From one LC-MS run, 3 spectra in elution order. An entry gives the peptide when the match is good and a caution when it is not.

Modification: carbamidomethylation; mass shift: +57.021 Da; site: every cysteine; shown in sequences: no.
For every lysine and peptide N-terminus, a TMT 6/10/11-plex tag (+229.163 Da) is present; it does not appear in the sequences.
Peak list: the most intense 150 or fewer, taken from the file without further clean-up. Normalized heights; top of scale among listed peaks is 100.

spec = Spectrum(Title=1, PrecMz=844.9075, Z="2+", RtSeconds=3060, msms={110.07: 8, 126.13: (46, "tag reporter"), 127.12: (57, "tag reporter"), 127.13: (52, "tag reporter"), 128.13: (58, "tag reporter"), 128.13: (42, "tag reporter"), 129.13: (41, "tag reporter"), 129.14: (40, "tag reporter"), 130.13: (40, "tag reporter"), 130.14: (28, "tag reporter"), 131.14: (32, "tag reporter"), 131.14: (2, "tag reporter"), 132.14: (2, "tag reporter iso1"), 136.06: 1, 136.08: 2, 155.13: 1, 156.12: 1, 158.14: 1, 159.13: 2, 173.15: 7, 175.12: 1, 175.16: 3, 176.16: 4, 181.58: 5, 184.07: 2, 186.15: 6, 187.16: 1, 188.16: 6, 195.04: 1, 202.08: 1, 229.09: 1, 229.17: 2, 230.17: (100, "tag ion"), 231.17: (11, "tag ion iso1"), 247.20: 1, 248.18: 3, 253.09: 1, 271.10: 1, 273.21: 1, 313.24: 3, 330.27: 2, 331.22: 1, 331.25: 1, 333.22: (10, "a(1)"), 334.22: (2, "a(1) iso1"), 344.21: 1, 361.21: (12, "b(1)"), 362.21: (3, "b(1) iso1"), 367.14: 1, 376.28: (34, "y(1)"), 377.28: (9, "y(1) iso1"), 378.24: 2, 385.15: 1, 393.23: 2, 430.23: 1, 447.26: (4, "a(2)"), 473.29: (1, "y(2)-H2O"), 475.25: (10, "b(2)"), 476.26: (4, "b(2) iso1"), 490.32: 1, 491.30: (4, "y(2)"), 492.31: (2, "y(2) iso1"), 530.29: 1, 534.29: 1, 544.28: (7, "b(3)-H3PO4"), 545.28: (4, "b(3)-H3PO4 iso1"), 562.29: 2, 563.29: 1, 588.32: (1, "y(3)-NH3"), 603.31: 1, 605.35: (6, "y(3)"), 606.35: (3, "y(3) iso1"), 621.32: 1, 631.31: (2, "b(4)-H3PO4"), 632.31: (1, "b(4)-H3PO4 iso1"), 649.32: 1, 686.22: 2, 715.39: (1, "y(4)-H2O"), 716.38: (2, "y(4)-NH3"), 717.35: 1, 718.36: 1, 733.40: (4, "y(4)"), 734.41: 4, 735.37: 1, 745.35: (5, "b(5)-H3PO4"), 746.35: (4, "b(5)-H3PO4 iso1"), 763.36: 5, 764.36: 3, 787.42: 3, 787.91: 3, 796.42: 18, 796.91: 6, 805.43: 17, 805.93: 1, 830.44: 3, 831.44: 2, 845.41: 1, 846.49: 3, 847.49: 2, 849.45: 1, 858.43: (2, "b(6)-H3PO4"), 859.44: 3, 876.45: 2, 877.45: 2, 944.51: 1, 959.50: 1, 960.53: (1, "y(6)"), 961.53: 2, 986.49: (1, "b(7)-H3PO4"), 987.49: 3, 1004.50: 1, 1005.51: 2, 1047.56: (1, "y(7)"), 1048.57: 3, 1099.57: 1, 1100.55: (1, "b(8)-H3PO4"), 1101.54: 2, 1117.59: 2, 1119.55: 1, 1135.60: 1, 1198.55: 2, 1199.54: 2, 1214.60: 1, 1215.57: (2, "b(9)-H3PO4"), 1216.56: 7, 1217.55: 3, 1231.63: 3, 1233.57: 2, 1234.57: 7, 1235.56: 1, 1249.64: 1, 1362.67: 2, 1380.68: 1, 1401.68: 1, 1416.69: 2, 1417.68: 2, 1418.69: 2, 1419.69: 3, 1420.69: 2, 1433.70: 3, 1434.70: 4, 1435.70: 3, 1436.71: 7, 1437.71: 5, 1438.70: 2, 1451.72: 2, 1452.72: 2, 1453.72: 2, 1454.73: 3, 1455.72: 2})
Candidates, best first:
* MNS[Phospho]SNLQNDK (uncertain, 60%)
* MNSS[Phospho]NLQNDK (outside chance, 35%)
Protein's organism: Plasmodium falciparum

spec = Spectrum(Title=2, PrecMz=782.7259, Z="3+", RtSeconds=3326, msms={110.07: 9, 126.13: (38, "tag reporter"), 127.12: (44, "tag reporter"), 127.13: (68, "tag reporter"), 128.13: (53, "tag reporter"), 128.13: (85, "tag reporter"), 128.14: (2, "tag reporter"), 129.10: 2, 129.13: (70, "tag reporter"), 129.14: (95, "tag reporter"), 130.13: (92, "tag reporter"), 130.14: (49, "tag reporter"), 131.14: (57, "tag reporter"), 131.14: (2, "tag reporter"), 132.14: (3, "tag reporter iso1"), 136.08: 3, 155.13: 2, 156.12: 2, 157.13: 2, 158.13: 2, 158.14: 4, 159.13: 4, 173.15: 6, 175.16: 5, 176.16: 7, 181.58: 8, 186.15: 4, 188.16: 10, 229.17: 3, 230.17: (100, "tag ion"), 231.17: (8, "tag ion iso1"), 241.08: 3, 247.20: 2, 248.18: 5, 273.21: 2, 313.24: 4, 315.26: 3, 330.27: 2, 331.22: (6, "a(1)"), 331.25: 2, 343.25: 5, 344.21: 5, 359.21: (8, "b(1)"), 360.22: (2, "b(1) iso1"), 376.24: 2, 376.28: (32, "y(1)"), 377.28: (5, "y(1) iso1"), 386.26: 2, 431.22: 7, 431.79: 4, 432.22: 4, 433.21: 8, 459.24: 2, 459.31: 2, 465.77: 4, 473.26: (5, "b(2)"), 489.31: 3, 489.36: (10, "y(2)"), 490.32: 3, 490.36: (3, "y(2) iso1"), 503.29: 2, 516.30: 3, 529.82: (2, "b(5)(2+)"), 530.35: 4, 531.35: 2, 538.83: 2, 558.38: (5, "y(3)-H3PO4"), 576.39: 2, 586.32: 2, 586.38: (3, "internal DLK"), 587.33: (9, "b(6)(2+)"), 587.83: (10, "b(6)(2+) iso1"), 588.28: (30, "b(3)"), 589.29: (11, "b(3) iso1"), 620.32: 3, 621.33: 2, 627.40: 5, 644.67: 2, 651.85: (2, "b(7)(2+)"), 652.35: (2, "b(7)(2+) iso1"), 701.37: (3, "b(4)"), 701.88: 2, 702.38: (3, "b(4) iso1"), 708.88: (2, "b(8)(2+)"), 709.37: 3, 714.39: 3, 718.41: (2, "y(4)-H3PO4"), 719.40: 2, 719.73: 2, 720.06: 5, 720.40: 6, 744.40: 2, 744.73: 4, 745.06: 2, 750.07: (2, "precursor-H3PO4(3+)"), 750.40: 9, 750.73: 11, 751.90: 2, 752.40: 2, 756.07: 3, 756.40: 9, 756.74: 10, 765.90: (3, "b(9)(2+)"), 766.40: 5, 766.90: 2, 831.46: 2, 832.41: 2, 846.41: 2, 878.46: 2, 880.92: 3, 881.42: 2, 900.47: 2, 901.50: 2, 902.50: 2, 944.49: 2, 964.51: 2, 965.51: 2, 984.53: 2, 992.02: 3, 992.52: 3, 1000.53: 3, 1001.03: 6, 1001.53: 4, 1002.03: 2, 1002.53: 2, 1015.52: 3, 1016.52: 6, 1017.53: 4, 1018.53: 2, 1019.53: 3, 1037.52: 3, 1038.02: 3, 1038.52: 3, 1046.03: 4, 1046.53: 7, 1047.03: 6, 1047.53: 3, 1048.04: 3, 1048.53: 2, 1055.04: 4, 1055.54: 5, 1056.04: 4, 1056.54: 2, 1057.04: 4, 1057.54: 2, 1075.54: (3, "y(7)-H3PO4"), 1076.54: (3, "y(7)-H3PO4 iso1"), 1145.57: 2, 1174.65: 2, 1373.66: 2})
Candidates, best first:
* ENDLKDENNCS[Phospho]IK (secure, 99%)
PTMs: phosphorylation on S11 | Error: +0.7 ppm | Explained intensity: 71% | Protein's organism: Plasmodium falciparum

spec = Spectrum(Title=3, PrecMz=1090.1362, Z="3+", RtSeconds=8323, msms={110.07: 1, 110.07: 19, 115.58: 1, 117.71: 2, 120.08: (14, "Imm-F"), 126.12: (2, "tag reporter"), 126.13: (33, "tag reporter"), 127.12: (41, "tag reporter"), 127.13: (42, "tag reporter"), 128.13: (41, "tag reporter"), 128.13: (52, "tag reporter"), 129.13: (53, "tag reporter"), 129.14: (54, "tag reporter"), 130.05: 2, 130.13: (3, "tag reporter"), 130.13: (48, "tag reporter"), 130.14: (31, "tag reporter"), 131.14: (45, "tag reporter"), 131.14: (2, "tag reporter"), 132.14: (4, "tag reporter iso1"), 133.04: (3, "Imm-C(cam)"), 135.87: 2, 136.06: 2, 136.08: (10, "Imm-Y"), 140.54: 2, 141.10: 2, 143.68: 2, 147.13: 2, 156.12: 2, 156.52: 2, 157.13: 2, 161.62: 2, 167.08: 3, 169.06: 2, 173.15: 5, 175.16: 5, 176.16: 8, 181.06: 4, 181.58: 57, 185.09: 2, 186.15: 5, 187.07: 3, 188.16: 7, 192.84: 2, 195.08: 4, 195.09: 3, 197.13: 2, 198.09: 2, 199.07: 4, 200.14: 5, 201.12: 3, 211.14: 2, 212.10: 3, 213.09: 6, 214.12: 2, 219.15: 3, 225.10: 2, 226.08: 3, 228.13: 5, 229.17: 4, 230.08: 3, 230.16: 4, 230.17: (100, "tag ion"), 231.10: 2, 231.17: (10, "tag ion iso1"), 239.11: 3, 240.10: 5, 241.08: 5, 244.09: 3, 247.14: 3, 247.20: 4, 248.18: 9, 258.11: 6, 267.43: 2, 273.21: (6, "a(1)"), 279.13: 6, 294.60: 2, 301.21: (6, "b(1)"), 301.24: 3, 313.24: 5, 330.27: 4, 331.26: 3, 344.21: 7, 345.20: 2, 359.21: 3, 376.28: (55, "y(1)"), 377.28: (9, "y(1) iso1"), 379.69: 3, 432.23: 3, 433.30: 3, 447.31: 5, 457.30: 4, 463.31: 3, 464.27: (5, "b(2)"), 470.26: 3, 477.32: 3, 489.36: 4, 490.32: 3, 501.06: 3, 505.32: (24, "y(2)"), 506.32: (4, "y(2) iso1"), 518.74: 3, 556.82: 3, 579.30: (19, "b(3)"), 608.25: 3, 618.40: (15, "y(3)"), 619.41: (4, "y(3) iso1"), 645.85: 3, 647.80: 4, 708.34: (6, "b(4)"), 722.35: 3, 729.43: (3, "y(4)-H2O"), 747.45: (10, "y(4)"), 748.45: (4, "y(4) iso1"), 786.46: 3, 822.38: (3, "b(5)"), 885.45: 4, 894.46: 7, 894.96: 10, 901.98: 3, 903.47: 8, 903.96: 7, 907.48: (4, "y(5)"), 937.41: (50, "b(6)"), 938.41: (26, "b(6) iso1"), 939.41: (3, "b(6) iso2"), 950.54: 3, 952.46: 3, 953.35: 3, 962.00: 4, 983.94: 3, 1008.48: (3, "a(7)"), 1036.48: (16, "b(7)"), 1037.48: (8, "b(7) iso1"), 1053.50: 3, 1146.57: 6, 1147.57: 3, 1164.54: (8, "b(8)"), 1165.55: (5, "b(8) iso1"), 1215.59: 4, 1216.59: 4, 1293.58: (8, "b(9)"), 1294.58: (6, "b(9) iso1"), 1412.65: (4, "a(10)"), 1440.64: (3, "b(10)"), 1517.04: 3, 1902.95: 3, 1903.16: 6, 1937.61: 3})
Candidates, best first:
* AYDENDVQEFVNLCS[Phospho]S[Phospho]TCEIEK (uncertain, 45%)
* AYDENDVQEFVNLCS[Phospho]ST[Phospho]CEIEK (outside chance, 25%)
* AYDENDVQEFVNLCSS[Phospho]T[Phospho]CEIEK (outside chance, 25%)
Protein's organism: Plasmodium falciparum

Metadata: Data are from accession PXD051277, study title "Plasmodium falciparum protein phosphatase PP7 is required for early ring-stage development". Taxon: Plasmodium falciparum 3D7. Experimental condition: strain: 3D7 DiCre PP7-HA:loxP; material: schizonts (saponin-lysed parasite pellet); medium: RPMI 1640 with Albumax II in human erythrocytes; extract: SMOAC phosphopeptide enrichment, basic reversed-phase fractionation; tmt channels: vehicle (DMSO) vs rapamycin-induced PP7 disruption, 5 each; fraction: fraction 4. The digesting enzyme was trypsin. Spectra were acquired by HCD fragmentation; the instrument was Orbitrap Eclipse.